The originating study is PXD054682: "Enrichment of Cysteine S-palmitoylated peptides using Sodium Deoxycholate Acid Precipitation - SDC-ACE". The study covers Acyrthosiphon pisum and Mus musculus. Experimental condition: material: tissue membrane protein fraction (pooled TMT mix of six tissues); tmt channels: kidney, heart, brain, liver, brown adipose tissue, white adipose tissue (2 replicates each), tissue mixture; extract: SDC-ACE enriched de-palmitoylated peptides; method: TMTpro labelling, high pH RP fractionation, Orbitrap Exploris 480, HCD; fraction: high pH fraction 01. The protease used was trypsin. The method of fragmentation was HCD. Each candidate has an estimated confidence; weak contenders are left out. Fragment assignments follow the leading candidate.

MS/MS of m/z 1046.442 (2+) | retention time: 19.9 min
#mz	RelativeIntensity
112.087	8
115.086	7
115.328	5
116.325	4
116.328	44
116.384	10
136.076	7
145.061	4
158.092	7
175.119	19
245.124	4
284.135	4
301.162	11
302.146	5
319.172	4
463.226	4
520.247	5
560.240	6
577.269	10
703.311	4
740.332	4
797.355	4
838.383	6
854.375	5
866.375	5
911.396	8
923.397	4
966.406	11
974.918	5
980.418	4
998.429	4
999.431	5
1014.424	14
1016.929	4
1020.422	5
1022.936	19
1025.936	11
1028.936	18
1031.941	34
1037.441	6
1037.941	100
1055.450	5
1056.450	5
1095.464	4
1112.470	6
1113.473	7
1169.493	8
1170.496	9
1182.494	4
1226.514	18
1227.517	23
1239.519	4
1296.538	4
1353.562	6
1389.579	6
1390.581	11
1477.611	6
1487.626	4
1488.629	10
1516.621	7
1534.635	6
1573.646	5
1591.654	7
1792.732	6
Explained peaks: 112.087: imm. R-NH3, 136.076: imm. Y, 145.061: b2, 158.092: y1-NH3, 175.119: y1, 245.124: y2-NH3, 284.135: b3-NH3, 301.162: b3, 302.146: y3-NH3, 319.172: y3, 463.226: y5, 520.247: y6, 560.240: y7-NH3, 577.269: y7, 703.311: b9, 740.332: y8, 797.355: y9, 838.383: a10, 854.375: y10, 866.375: b10, 911.396: y11, 923.397: b11, 980.418: b12, 998.429: y12, 999.431: y12 isotope, 1020.422: b13-NH3, 1037.441: b13, 1055.450: y13, 1056.450: y13 isotope, 1112.470: y14, 1113.473: y14 isotope, 1169.493: y15, 1170.496: y15 isotope, 1226.514: y16, 1227.517: y16 isotope, 1389.579: y17
Putative peptide: GSRGGSGGSYGGGGSGGGYGGGSGSR
Confidence in the match: high
PTMs: none
Molecular formula: C80H122N32O35
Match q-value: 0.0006
Taxon: Homo sapiens
Precursor neutral mass: 2090.869 Da
Residues the ladder does not order: G1-S2, G4-S9, G22-S23, G24-S25